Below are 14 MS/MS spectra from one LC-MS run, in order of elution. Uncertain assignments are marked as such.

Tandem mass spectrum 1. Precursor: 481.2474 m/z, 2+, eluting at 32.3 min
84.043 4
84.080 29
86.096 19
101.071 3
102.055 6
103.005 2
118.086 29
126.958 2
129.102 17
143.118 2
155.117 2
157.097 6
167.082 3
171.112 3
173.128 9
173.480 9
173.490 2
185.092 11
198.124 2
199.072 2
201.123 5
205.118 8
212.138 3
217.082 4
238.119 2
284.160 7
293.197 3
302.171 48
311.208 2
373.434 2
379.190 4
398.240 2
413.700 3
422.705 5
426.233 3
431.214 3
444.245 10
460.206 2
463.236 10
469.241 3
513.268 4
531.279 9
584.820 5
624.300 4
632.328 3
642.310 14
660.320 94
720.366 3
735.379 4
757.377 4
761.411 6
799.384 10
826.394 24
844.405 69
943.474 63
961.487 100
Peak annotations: p+ at 961.487 | b6+ at 660.320 | b8+ at 844.405 | y3+ at 302.171 | K-NH3 immonium at 84.080 | y1+ at 118.086 | b8-H2O+ at 826.394 | L/I immonium at 86.096 | b6-H2O+ at 642.310 | internal-PS at 185.092 | b4+ at 444.245 | internal-SL-CO at 173.128 | b5+ at 531.279 | y2+ at 205.118 | y3-H2O+ at 284.160 | E immonium at 102.055 | internal-PS-CO at 157.097 | internal-SL at 201.123 | b8++ at 422.705 | E-H2O immonium at 84.043 | b7+ at 757.377 | b5-H2O+ at 513.268 | b7++ at 379.190 | internal-SE at 217.082 | internal-PS-H2O at 167.082 | b4-H2O+ at 426.233 | y4+ at 431.214 | a6+ at 632.328 | b8-H2O++ at 413.700 | b3-H2O+ at 311.208 | b2-H2O+ at 198.124 | internal-SE-H2O at 199.072
Match: KSLDSEPSV [95%]
Calculated monoisotopic mass: 960.4764 Da

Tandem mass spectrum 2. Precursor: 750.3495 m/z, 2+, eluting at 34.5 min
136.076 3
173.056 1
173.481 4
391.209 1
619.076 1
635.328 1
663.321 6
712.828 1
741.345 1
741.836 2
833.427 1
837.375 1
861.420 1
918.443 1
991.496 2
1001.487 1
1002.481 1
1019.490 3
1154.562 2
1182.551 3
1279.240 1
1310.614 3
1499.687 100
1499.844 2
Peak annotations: p+ at 1499.687 | b6+ at 663.321 | b11+ at 1182.551 | b12+ at 1310.614 | Y immonium at 136.076 | b10+ at 1019.490 | p-NH3++ at 741.836 | a11+ at 1154.562 | a10+ at 991.496 | b13++ at 712.828 | b8+ at 861.420 | b3+ at 391.209 | b10-H2O+ at 1001.487 | y8+ at 837.375 | b9+ at 918.443 | a8+ at 833.427 | a6+ at 635.328 | y2-NH3+ at 173.056 | p-H2O++ at 741.345
Match: SFRTGNPTGTYQNG [99%]
Calculated monoisotopic mass: 1498.6801 Da

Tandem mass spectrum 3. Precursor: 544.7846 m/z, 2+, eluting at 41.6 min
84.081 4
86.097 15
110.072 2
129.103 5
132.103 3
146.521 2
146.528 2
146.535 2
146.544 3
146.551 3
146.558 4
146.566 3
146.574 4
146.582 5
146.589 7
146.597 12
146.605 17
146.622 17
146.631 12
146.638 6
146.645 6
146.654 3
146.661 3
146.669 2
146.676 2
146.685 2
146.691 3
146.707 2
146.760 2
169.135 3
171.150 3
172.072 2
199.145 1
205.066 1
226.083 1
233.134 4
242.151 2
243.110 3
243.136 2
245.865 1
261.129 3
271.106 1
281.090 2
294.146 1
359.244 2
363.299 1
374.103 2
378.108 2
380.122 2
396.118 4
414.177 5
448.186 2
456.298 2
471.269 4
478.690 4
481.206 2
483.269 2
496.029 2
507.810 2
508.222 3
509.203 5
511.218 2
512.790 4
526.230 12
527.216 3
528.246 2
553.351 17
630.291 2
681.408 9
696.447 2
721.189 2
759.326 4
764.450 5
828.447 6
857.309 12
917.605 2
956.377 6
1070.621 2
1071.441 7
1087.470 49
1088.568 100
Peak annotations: no assignments
Match: unknown

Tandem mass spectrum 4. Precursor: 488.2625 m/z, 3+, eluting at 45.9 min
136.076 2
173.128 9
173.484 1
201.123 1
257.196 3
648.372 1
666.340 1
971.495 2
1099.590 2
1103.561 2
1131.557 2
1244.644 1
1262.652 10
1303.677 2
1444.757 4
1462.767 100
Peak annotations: p+ at 1462.767 | y11+ at 1262.652 | a2+ at 173.128 | Y immonium at 136.076 | y10+ at 1099.590 | y9+ at 971.495 | y6+ at 648.372 | b12++ at 666.340 | b2+ at 201.123 | y11-H2O+ at 1244.644
Match: SLYKEGHSKGPFL [90%]
Calculated monoisotopic mass: 1461.7616 Da

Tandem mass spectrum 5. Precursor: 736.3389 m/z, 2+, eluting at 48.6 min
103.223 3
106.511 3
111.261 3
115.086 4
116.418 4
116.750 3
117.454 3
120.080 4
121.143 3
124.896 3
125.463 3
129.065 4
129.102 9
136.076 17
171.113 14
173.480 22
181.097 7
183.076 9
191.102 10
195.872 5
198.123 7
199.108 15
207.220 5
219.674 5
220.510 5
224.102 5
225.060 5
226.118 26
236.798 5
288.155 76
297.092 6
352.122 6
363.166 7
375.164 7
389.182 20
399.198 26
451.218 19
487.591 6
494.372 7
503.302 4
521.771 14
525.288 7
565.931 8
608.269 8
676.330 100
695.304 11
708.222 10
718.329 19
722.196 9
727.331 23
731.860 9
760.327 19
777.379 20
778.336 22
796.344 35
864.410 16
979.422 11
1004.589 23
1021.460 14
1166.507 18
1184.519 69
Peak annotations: y6+ at 676.330 | y3+ at 288.155 | b11+ at 1184.519 | b8+ at 796.344 | internal-PQ at 226.118 | p-H2O++ at 727.331 | b8-H2O+ at 778.336 | internal-PQY at 389.182 | y7+ at 777.379 | y4+ at 451.218 | b11-H2O+ at 1166.507 | Y immonium at 136.076 | y8+ at 864.410 | internal-TP at 199.108 | internal-TP-CO at 171.113 | b10+ at 1021.460 | b7+ at 695.304 | y2+ at 191.102 | b2-NH3+ at 183.076 | b6+ at 608.269 | internal-TP-H2O at 181.097 | b3+ at 363.166 | internal-PQ-CO at 198.123
Match: AQYSSASTPQYPTA [98%]
Calculated monoisotopic mass: 1470.6627 Da

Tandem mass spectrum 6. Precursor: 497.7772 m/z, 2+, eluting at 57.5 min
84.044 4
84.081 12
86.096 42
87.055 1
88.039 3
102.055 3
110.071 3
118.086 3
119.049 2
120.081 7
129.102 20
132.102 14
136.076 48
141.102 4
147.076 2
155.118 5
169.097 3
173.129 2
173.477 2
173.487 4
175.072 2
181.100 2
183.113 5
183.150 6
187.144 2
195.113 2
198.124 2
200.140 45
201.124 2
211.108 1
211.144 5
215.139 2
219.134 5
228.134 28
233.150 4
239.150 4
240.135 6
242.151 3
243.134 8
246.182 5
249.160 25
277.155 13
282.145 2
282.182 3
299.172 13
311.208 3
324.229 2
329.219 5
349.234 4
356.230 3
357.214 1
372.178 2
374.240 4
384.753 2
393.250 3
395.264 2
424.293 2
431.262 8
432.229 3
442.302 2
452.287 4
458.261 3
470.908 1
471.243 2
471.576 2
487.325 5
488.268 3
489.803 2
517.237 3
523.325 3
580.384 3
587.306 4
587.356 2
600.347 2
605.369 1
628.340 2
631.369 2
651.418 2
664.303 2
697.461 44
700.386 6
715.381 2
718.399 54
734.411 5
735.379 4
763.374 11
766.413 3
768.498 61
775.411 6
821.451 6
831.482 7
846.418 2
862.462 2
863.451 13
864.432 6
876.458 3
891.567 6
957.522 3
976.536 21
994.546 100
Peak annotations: p+ at 994.546 | y6+ at 718.399 | Y immonium at 136.076 | L/I immonium at 86.096 | a2+ at 249.160 | y1+ at 132.102 | b2+ at 277.155 | b7+ at 863.451 | K-NH3 immonium at 84.081 | y2-H2O+ at 243.134 | y7+ at 831.482 | y6-H2O+ at 700.386 | b6+ at 734.411 | internal-LSK at 329.219 | E-H2O immonium at 84.044 | internal-LSK-H2O at 311.208 | internal-SKIE at 458.261 | b7++ at 432.229 | E immonium at 102.055 | y3-H2O+ at 372.178 | y5+ at 631.369 | internal-LSKI at 442.302 | b7-NH3+ at 846.418 | b5-H2O+ at 587.356 | b5+ at 605.369
Match: YLSKIEEL [95%]
Calculated monoisotopic mass: 993.5383 Da
Likely co-fragmented peptide: NIAPIIQKV (2+), giving y1+ at 118.086 | b2+ at 228.134 | y2+ at 246.182 | b3+ at 299.172 | y3+ at 374.240 | y4+ at 487.325 | y6+ at 697.461 | y7+ at 768.498

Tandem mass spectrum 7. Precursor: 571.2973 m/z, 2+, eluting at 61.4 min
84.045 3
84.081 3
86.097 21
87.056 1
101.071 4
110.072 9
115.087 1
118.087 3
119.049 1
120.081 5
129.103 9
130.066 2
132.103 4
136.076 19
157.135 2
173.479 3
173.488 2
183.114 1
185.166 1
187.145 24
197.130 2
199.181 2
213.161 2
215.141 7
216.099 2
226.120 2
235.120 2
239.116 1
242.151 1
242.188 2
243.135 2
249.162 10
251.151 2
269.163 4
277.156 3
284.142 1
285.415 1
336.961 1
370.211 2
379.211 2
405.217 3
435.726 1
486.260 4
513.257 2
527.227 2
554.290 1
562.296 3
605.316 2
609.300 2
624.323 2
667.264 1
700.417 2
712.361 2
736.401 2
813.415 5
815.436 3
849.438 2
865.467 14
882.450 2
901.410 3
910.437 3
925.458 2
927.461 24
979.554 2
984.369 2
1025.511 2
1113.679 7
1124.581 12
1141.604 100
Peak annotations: a2+ at 187.145 | y8+ at 927.461 | L/I immonium at 86.097 | H immonium at 110.072 | b2+ at 215.141 | y7+ at 813.415 | y1+ at 132.103 | y2+ at 269.163 | y8-NH3+ at 910.437 | p-H2O++ at 562.296 | b2-H2O+ at 197.130 | y3+ at 370.211 | y6+ at 712.361 | y2-H2O+ at 251.151 | N immonium at 87.056
Match: TLNTNDLTHL [95%]
Calculated monoisotopic mass: 1140.5775 Da

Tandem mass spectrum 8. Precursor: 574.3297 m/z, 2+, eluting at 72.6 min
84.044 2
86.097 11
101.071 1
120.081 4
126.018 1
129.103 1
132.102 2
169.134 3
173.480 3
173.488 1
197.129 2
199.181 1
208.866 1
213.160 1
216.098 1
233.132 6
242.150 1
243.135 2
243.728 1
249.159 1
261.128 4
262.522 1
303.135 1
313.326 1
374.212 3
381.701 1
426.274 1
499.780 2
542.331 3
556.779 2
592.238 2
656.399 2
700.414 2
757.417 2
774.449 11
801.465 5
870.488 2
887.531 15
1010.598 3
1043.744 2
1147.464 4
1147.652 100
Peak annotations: p+ at 1147.652 | y8+ at 887.531 | L/I immonium at 86.097 | y7+ at 774.449 | a2+ at 233.132 | b7+ at 801.465 | b2+ at 261.128 | b3+ at 374.212 | p-CH4SO++ at 542.331 | b6+ at 700.414 | b8-H2O+ at 870.488 | y1+ at 132.102 | Q-NH3 immonium at 84.044 | b9-H2O++ at 499.780 | y2-NH3+ at 243.135 | y7-NH3+ at 757.417 | b2-CH4SO+ at 197.129 | Q immonium at 101.071 | y2-H2O+ at 242.150
Match: M[Oxidation]LLGRLTSQL [95%]
Calculated monoisotopic mass: 1146.6431 Da

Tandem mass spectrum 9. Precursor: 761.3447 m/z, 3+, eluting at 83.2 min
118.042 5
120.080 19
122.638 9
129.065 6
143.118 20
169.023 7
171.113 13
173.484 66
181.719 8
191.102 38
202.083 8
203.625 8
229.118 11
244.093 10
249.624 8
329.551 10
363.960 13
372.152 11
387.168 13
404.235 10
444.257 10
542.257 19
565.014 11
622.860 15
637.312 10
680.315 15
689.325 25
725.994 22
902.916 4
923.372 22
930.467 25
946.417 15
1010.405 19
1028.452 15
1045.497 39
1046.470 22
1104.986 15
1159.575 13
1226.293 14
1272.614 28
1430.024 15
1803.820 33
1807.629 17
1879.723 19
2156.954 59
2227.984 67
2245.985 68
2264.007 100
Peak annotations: b10+ at 1045.497 | y2+ at 191.102 | b17+ at 1803.820 | b12+ at 1272.614 | b6+ at 689.325 | b9+ at 930.467 | y10+ at 923.372 | a2+ at 143.118 | b5+ at 542.257 | F immonium at 120.080 | y11+ at 1010.405 | b2+ at 171.113 | internal-DQQ at 372.152 | internal-SGG at 202.083
Match: GLDQQFAGLDLNSSDNQSGGSTA [90%]
Calculated monoisotopic mass: 2281.0095 Da

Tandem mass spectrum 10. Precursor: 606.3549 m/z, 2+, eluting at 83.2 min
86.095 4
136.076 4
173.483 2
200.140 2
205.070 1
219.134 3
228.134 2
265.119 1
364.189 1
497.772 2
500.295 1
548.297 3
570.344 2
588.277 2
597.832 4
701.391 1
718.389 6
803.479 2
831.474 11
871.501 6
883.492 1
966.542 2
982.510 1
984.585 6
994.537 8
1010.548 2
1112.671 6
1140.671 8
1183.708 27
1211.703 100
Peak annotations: no assignments
Match: none found

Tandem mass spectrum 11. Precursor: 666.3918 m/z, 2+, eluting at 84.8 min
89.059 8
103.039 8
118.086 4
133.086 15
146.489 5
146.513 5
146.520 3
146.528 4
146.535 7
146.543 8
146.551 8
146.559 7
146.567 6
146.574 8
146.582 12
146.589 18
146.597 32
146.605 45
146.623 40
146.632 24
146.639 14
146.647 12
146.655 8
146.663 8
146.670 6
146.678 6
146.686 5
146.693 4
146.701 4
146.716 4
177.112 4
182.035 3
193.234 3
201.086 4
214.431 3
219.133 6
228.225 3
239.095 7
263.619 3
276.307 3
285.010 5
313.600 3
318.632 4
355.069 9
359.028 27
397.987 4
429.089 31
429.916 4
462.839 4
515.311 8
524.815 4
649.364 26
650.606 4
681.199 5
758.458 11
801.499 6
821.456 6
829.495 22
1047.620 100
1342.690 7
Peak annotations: no assignments
Match: no confident match

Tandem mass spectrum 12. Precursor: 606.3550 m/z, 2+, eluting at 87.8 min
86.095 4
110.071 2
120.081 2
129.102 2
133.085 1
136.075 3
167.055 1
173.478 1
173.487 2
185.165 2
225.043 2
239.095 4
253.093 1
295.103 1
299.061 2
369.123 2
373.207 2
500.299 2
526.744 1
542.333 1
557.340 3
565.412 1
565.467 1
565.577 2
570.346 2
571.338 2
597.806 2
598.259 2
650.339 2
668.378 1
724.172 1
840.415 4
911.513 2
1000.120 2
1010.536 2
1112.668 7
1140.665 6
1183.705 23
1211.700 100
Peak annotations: no assignments
Match: none found

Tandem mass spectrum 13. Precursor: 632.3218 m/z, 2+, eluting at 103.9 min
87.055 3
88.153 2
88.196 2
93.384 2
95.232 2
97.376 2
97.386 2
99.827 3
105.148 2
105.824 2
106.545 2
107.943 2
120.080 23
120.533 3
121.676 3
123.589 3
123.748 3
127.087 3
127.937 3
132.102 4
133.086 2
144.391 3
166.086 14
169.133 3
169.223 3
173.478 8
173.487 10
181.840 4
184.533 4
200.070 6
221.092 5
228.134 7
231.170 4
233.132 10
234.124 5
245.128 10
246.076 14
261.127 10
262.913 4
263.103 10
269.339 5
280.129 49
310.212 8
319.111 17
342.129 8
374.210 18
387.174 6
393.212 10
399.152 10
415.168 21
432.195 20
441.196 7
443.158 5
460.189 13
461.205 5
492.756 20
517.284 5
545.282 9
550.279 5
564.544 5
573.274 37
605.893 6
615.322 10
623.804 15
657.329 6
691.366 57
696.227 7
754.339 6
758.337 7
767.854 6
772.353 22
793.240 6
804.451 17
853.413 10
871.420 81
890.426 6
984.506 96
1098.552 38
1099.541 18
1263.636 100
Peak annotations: p+ at 1263.636 | b9+ at 984.506 | b8+ at 871.420 | y2+ at 280.129 | b10+ at 1098.552 | F immonium at 120.080 | b7+ at 772.353 | b3+ at 374.210 | p-NH3++ at 623.804 | y1+ at 166.086 | b2+ at 261.127 | internal-GPED at 399.152 | y3+ at 393.212 | b8-H2O+ at 853.413 | y2-NH3+ at 263.103 | a2+ at 233.132 | internal-PED at 342.129 | b3-CH4SO+ at 310.212 | internal-PEDV at 441.196 | internal-IN at 228.134 | b6+ at 657.329 | y8+ at 890.426 | b7-H2O+ at 754.339 | N immonium at 87.055
Match: M[Oxidation]LIGPEDVINF [98%]
Calculated monoisotopic mass: 1262.6217 Da

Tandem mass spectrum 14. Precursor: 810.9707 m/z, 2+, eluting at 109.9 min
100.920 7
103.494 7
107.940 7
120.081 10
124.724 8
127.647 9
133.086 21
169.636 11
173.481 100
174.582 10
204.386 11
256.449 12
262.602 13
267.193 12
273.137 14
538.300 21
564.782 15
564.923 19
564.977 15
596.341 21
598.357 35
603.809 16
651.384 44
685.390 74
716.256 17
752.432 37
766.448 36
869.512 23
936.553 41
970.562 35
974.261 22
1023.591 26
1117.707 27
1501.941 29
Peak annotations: y7+ at 685.390 | b7+ at 651.384 | b10+ at 936.553 | b8+ at 752.432 | y6+ at 598.357 | y10+ at 970.562 | b11+ at 1023.591 | y9+ at 869.512 | b6+ at 538.300
Match: ALNPAALTALSPALNLA [90%]
Calculated monoisotopic mass: 1619.9247 Da

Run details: Derived from Homo sapiens. Recorded for this sample: run type: fraction series; strain: SK-N-MC expressing HLA-A*02:01; material: cells; health: Ewing sarcoma; treatment: untreated; extract: HLA class I peptides (bb7.2 immunoprecipitation); fraction: 1. The peptides were not produced by a protease digestion step. For these measurements the instrument was Orbitrap Fusion.